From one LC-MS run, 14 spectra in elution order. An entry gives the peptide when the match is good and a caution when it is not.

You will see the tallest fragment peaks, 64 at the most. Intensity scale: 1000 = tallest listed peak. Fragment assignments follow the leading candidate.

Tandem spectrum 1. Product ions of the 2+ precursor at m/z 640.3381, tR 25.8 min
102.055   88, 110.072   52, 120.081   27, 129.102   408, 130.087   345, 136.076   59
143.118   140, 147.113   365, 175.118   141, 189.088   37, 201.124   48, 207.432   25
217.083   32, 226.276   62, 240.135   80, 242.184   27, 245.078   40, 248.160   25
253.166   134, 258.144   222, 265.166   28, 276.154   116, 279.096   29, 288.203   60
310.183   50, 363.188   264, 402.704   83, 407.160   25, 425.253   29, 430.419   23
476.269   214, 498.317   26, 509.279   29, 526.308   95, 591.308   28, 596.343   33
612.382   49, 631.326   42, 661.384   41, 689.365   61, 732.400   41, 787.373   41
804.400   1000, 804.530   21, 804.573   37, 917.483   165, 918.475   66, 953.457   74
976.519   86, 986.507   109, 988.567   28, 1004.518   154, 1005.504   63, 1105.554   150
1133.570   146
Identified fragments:
147.113: y1
276.154: y2
363.188: y3
476.269: y4
953.457: y8
526.308: b4
689.365: b5
804.400: b6
402.704: b6^2+
917.483: b7
1004.518: b8
1133.570: b9
129.102: y1-H2O
130.087: y1-NH3
258.144: y2-H2O
310.183: b2-NH3
509.279: b4-NH3
787.373: b6-NH3
986.507: b8-H2O
143.118: a1
498.317: a4
976.519: a8
631.326: p-H2O^2+
189.088: internal-SE-CO
201.124: internal-IS
217.083: internal-SE
279.096: internal-YD
102.055: imm(E)
136.076: imm(Y)
Top candidate: (+57.02)-LRAQYDISEK (70%)

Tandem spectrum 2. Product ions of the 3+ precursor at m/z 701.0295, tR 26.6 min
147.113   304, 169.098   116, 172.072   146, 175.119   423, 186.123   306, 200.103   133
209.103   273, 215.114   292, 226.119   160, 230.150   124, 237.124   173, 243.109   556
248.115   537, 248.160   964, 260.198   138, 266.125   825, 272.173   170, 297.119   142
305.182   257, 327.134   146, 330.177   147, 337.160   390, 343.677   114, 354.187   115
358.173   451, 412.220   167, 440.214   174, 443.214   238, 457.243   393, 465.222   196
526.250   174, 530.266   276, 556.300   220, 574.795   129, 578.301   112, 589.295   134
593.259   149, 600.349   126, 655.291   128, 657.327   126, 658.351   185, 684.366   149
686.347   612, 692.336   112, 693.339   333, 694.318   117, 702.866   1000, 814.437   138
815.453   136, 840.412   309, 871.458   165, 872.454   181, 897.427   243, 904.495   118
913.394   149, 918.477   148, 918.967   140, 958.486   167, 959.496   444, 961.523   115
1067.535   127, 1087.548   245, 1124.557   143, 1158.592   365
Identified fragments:
147.113: y1
248.160: y2
526.250: y4
655.291: y5
840.412: y6
897.427: y7
1124.557: y9
918.477: y16^2+
266.125: b3
337.160: b4
465.222: b5
578.301: b6
693.339: b7
230.150: y2-H2O
440.214: y7-H2O^2+
248.115: b3-H2O
959.496: b10-H2O
593.259: internal-K(+57.02)EYD
Top candidate: GAHAQLDGKVNIGK(+57.02)EYDTK (40%); alternatively GAHAQLDGK(+57.02)VNIGKEYDTK (30%)
The fragments leave the site open.

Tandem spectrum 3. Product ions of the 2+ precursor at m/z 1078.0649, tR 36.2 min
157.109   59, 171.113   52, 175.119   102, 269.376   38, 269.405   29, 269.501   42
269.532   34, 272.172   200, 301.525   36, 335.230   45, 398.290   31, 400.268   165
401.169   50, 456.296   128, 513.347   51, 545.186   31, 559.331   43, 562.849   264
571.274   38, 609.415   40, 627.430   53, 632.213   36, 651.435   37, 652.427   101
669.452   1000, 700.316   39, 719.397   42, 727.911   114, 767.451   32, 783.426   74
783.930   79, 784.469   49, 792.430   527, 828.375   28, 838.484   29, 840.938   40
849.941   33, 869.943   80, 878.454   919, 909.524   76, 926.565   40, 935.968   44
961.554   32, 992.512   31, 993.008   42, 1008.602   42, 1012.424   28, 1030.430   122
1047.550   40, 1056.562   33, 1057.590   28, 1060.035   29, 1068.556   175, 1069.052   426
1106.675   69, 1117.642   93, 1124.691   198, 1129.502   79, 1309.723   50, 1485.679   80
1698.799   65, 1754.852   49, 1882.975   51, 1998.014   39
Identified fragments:
175.119: y1
272.172: y2
400.268: y3
669.452: y5
1124.691: y10
562.849: y10^2+
727.911: y13^2+
792.430: y14^2+
849.941: y15^2+
878.454: y16^2+
935.968: y17^2+
992.512: y18^2+
171.113: b2
571.274: b6
700.316: b7
828.375: b8
1030.430: b10
1129.502: b11
1485.679: b15
1754.852: b17
157.109: y1-H2O
652.427: y5-NH3
767.451: y6-NH3
838.484: y7-NH3
909.524: y8-NH3
1008.602: y9-NH3
1106.675: y10-H2O
1309.723: y12-NH3
719.397: y13-NH3^2+
783.426: y14-H2O^2+
840.938: y15-H2O^2+
869.943: y16-NH3^2+
1012.424: b10-H2O
1068.556: p-H2O^2+
1069.052: p-NH3^2+
398.290: internal-LRK
401.169: internal-LDGD
783.930: y14-H2O^2+ isotope
993.008: y18^2+ isotope
Top candidate: AVLDGDEQSDVVAADLRKPR isolated at M+1 (99%)
Matched intensity: 83%

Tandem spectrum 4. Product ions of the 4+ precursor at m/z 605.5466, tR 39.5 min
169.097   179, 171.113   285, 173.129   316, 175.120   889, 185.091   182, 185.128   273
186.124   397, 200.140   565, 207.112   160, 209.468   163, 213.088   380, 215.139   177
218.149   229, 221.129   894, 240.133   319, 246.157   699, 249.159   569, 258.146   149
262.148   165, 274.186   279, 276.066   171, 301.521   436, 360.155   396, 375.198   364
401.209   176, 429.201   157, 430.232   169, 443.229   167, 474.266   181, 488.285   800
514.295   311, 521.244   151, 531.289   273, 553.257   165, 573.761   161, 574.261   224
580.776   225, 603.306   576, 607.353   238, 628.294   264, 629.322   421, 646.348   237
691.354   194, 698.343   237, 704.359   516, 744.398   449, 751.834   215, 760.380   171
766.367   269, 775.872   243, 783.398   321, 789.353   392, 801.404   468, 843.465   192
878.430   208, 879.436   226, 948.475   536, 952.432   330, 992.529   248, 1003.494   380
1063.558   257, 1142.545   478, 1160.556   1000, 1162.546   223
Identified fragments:
175.120: y1
246.157: y2
375.198: y3
488.285: y4
603.306: y5
704.359: y6
801.404: y7
401.209: y7^2+
948.475: y8
1160.556: y10
580.776: y10^2+
766.367: y14^2+
186.124: b1
514.295: b5
629.322: b6
789.353: b7
783.398: y7-H2O
1142.545: y10-H2O
240.133: b2-NH3
185.091: internal-PD-CO
200.140: internal-AK
213.088: internal-PD
258.146: internal-TGV
276.066: internal-DC(+57.02)
360.155: internal-PDF
Top candidate: (+57.02)-KATGVDC(+57.02)VGDAKPDFPTDLEAR (60%); alternatively K(+57.02)ATGVDC(+57.02)VGDAKPDFPTDLEAR (15%)
The fragments leave the site open.

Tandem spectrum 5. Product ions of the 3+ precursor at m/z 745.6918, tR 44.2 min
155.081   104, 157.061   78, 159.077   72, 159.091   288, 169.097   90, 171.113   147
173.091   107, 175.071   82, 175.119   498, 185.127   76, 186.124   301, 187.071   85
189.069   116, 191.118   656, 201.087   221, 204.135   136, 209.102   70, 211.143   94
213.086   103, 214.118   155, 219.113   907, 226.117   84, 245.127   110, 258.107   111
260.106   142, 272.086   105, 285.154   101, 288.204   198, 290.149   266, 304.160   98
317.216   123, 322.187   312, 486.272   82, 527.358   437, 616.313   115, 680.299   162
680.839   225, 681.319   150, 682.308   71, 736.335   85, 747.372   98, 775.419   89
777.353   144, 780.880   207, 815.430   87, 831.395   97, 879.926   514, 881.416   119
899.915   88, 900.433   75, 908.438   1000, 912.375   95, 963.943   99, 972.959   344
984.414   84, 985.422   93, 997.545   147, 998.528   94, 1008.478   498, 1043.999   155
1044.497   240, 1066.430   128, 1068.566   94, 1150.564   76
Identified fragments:
175.119: y1
304.160: y2
815.430: y7
486.272: y8^2+
616.313: y10^2+
680.839: y11^2+
780.880: y13^2+
831.395: y14^2+
879.926: y15^2+
908.438: y16^2+
972.959: y17^2+
1008.478: y18^2+
1043.999: y19^2+
219.113: b2
290.149: b3
899.915: y16-NH3^2+
963.943: y17-H2O^2+
985.422: b10-H2O
191.118: a2
155.081: internal-GP
159.077: internal-EG-CO
173.091: internal-TA
187.071: internal-EG
201.087: internal-AE
258.107: internal-AEG
1044.497: y19^2+ isotope
Top candidate: FAAEGPTAEEMERAQAQLER isolated at M+1 (99%)
Matched intensity: 58%

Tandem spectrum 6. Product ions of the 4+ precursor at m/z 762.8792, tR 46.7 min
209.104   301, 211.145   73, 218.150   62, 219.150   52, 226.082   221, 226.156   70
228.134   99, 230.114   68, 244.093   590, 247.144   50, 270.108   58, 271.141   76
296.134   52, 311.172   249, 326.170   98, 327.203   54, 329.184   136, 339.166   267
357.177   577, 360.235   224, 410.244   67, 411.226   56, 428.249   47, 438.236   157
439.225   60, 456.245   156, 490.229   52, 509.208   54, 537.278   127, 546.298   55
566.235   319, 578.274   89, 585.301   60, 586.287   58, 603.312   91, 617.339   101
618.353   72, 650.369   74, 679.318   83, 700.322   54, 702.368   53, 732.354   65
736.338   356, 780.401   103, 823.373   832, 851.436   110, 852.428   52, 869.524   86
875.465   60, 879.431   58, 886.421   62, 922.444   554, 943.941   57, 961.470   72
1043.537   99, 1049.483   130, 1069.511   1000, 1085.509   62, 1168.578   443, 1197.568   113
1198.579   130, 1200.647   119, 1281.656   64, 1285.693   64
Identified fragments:
360.235: y3
546.298: y5
617.339: y6
780.401: y7
851.436: y8
1197.568: y12
1049.483: y19^2+
209.104: b2
296.134: b3
537.278: b6
650.369: b7
732.354: b21^3+
1198.579: y12 isotope
Top candidate: AHSAAVLNLAPDHLDWHGSMAAYAADKGR isolated at M+3 (90%)
Matched intensity: 16%

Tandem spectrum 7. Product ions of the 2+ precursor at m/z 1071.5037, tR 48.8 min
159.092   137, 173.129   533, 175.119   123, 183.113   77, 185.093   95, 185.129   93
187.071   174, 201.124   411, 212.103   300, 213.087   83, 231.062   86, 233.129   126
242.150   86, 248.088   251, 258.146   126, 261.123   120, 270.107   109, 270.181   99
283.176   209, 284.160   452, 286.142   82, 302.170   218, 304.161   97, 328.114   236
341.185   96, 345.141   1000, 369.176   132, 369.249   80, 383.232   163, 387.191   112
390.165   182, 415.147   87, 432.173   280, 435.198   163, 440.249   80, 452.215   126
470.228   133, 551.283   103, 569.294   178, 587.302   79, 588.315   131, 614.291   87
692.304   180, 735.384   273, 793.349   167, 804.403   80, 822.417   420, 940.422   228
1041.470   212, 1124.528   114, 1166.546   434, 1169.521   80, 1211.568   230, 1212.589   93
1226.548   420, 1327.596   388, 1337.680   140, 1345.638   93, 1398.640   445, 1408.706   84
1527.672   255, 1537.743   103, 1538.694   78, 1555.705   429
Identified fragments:
175.119: y1
304.161: y2
435.198: y3
692.304: y6
793.349: y7
940.422: y8
1041.470: y9
1169.521: y10
1226.548: y11
1327.596: y12
1398.640: y13
1527.672: y14
185.129: b2
242.150: b3
159.092: imm(W)
Top candidate: ALGQGWEATGQTFTGAEMER isolated at M+2 (95%); alternatively ALGQ(+0.98)GWEATGQTFTGAEMER isolated at M+1 (5%)
A deamidated peptide is hard to tell from a heavier isotope of the unmodified one.
Matched intensity: 25%

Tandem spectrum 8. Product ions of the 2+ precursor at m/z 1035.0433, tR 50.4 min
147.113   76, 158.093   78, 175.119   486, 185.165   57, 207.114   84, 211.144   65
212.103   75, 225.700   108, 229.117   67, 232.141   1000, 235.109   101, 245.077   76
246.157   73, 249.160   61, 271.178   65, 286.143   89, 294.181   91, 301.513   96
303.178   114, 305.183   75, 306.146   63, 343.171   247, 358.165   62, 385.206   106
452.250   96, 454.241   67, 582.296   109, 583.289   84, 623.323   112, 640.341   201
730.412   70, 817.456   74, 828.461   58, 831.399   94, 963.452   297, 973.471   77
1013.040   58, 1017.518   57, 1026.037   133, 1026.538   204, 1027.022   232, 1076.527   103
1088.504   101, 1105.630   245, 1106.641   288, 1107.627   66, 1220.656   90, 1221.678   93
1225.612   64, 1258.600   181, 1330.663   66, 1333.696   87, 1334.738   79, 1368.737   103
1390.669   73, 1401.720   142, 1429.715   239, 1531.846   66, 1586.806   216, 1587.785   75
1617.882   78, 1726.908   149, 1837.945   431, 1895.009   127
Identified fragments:
175.119: y1
730.412: y7
1105.630: y10
1220.656: y11
817.456: y15^2+
235.109: b2
306.146: b3
963.452: b9
158.093: y1-NH3
271.178: y2-NH3
831.399: b8-NH3
207.114: a2
1026.037: p-NH3^2+
1026.538: p-NH3^2+ isotope
1106.641: y10 isotope
Top candidate: AYAESGRIDYVINTAGVLR isolated at M+1 (85%)
Matched intensity: 28%

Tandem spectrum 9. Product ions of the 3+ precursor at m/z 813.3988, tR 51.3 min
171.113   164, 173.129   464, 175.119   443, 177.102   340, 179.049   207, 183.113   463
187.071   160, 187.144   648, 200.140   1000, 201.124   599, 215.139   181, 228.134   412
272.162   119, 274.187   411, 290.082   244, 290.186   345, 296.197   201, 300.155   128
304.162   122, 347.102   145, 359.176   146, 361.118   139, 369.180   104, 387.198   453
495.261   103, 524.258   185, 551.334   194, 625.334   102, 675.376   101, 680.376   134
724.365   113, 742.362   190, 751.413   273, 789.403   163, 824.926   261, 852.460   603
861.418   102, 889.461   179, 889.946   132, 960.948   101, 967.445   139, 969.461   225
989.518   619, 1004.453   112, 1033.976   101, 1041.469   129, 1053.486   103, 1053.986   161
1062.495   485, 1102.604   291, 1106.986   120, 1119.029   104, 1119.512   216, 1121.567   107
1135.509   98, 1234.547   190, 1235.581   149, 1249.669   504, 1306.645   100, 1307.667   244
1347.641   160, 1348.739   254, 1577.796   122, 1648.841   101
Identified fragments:
551.334: y4
680.376: y5
751.413: y6
852.460: y7
989.518: y8
495.261: y8^2+
1102.604: y9
1249.669: y10
625.334: y10^2+
1348.739: y11
1577.796: y13
789.403: y13^2+
1648.841: y14
824.926: y14^2+
889.461: y15^2+
969.461: y16^2+
1033.976: y17^2+
1062.495: y18^2+
1119.029: y19^2+
201.124: b2
960.948: y16-NH3^2+
1053.486: y18-H2O^2+
1053.986: y18-NH3^2+
183.113: b2-H2O
296.197: b3-H2O
173.129: a2
171.113: internal-IG
187.071: internal-GE
187.144: internal-TI-CO
215.139: internal-TI
272.162: internal-TIG
290.082: internal-EC(+57.02)
300.155: internal-IGE
347.102: internal-GEC(+57.02)
361.118: internal-C(+57.02)EA
Top candidate: VTIGEC(+57.02)EANDVFLHTAETFRK isolated at M+1 (99%)
Matched intensity: 57%

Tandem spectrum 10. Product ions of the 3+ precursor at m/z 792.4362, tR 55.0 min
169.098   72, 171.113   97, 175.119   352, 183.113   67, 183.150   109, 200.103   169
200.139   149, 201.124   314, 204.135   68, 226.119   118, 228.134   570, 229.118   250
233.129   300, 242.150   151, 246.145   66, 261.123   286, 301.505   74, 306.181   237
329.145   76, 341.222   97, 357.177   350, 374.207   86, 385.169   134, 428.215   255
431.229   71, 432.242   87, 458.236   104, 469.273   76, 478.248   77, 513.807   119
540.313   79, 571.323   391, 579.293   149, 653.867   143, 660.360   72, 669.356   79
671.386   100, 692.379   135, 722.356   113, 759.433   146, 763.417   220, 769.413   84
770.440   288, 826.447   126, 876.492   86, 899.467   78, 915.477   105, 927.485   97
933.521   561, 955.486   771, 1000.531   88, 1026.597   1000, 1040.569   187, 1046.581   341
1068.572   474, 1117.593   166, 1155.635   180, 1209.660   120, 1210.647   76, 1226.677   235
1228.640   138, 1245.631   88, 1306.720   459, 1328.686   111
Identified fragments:
579.293: y5
692.379: y6
763.417: y7
876.492: y8
933.521: y9
1209.660: y11
1306.720: y12
653.867: y12^2+
458.236: b4
571.323: b5
769.413: b7
826.447: b8
955.486: b9
478.248: b9^2+
1068.572: b10
1328.686: b12
927.485: a9
1040.569: a10
242.150: internal-GIA
374.207: internal-LPY
385.169: internal-PTGE
431.229: internal-PYIG
Top candidate: RTAEIPTGELPYIGIALC(+57.02)GSKK isolated at M+1 (99%)
Matched intensity: 38%

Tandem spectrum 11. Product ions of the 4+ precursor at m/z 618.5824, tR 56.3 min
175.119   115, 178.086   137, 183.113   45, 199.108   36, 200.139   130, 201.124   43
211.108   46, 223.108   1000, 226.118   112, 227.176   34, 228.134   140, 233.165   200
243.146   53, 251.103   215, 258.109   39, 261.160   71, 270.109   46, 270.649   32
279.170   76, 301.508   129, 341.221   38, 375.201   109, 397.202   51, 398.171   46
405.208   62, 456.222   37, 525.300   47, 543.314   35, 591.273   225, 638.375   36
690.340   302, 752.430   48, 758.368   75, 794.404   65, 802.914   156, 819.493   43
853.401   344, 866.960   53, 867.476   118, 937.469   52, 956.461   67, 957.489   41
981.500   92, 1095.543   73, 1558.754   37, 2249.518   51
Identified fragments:
175.119: y1
405.208: y3
591.273: y5
690.340: y6
853.401: y7
981.500: y8
1095.543: y9
802.914: y14^2+
866.960: y15^2+
251.103: b2
398.171: b3
794.404: y14-NH3^2+
223.108: a2
200.139: internal-LN-CO
227.176: internal-LL
228.134: internal-LN
233.165: internal-FL-CO
243.146: internal-NK
261.160: internal-FL
375.201: internal-FLN
Top candidate: SYFLNIKGPELLNKYVGETER isolated at M+1 (98%)
Matched intensity: 70%

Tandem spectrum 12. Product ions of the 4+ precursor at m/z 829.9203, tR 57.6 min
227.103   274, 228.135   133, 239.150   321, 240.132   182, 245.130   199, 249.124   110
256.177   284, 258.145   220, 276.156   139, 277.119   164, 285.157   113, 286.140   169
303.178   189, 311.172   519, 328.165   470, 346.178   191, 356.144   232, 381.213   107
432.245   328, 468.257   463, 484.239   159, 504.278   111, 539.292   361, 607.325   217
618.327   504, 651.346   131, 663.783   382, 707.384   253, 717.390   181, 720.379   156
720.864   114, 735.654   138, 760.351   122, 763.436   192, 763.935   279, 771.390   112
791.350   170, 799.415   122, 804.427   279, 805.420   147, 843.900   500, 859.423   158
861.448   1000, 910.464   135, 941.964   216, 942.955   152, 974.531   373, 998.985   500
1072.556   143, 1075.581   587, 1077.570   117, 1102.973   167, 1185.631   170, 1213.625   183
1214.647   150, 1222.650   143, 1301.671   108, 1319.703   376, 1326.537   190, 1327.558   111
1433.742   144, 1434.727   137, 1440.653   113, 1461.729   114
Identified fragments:
276.156: y2
432.245: y4
618.327: y5
717.390: y6
804.427: y7
861.448: y8
974.531: y9
1075.581: y10
1222.650: y11
1319.703: y12
1433.742: y13
256.177: b2
468.257: b4
539.292: b5
707.384: b7
1213.625: b11
607.325: b11^2+
843.900: b15^2+
941.964: b17^2+
998.985: b18^2+
258.145: y2-H2O
651.346: y12-H2O^2+
239.150: b2-NH3
227.103: internal-PE
240.132: internal-APA
245.130: internal-PF
249.124: internal-FT
286.140: internal-GVE
311.172: internal-PVN
328.165: internal-PFT-H2O
346.178: internal-PFT
Top candidate: VRPDAPAKSQYPESC(+57.02)PVNPFTLGSVWGVEK isolated at M+1 (99%)
Matched intensity: 66%

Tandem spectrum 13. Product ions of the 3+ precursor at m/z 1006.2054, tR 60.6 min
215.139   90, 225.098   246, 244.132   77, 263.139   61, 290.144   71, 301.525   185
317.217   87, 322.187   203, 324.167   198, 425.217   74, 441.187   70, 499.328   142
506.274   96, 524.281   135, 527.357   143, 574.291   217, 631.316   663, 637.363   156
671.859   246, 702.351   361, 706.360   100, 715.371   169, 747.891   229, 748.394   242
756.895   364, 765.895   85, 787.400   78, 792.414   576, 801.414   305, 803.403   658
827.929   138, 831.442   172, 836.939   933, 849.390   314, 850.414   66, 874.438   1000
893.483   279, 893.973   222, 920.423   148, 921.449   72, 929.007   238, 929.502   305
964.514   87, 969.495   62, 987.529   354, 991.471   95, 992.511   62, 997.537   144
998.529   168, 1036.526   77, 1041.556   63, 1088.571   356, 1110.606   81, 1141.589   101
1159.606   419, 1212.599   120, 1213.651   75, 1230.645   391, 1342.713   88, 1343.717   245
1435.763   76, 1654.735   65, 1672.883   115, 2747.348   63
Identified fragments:
290.144: y2
574.291: y5
631.316: y6
702.351: y7
803.403: y8
874.438: y9
987.529: y10
1088.571: y11
1159.606: y12
1230.645: y13
1343.717: y14
225.098: b2
324.167: b3
425.217: b4
524.281: b5
637.363: b6
831.442: b8
1213.651: b12
1342.713: b13
671.859: b13^2+
715.371: b14^2+
765.895: b15^2+
801.414: b16^2+
1672.883: b17
836.939: b17^2+
893.483: b18^2+
929.007: b19^2+
964.514: b20^2+
969.495: y10-H2O
1141.589: y12-H2O
506.274: b5-H2O
706.360: b14-H2O^2+
756.895: b15-H2O^2+
792.414: b16-H2O^2+
827.929: b17-H2O^2+
215.139: internal-LT
929.502: b19^2+ isotope
Top candidate: SHVTVLGHPLTAESTAAIAATIATAGGNIDR isolated at M+1 (99%)
Matched intensity: 75%

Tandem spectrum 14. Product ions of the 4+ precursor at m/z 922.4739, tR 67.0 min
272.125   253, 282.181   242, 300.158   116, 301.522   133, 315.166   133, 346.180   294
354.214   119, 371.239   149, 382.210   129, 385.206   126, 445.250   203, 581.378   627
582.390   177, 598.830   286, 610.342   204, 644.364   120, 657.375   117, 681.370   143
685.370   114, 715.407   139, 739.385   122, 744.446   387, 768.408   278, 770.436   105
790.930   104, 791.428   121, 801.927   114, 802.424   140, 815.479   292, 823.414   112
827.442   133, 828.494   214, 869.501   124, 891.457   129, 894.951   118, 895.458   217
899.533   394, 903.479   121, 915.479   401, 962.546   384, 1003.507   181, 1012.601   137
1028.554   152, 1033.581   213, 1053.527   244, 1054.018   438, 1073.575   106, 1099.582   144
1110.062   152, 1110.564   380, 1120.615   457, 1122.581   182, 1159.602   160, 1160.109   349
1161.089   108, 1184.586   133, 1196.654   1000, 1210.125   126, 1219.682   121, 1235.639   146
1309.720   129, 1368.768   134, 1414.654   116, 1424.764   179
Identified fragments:
610.342: y6
681.370: y7
768.408: y8
915.479: y9
1028.554: y10
1196.654: y12
598.830: y12^2+
1424.764: y14
790.930: y16^2+
891.457: b8
1054.018: b19^2+
903.479: y18-NH3^2+
272.125: internal-GVD
282.181: internal-LPA
300.158: internal-ELG
385.206: internal-GVID
791.428: y16^2+ isotope
Top candidate: GEQTTVKFPQ(+0.98)GVIDEYAELGVDLPALFSAGHLGAR (60%); alternatively GEQTTVKFPQGVIDEYAELGVDLPALFSAGHLGAR isolated at M+1 (25%)
A deamidated peptide is hard to tell from a heavier isotope of the unmodified one.

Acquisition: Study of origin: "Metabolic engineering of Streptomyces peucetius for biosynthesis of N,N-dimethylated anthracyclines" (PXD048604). The sample was obtained from Streptomyces peucetius subsp. caesius. Digestion enzyme: trypsin. Instrument: Q Exactive HF; fragmentation: HCD.